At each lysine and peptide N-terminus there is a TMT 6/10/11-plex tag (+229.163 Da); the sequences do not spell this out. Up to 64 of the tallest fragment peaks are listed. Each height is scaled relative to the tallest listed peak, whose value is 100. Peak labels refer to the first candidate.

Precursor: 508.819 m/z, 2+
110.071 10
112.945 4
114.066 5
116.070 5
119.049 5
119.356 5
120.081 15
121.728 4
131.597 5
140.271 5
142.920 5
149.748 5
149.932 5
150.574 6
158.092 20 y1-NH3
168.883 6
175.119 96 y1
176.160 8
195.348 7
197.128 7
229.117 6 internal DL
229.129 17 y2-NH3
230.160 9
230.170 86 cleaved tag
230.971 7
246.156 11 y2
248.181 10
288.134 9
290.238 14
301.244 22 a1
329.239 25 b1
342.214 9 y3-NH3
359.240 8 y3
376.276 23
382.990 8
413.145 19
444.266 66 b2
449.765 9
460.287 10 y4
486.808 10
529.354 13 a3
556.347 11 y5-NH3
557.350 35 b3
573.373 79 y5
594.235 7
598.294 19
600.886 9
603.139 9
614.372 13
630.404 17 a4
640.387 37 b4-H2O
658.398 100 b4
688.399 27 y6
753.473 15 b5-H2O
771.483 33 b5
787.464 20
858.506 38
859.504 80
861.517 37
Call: VDLTIAR (high, 99%)
PTMs: only the fixed ones | Theoretical neutral mass: 1015.6229 Da | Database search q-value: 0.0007 | Source protein: Ligand of Numb protein X 2 (LNX2, A0A8C0T5X3) | Position in protein: 414-420 | Measured neutral mass: 1015.623 Da

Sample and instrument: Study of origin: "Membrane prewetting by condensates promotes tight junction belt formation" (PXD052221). Sample from Canis lupus familiaris. Digestion enzyme: trypsin. The peptides were measured on Orbitrap Fusion Lumos.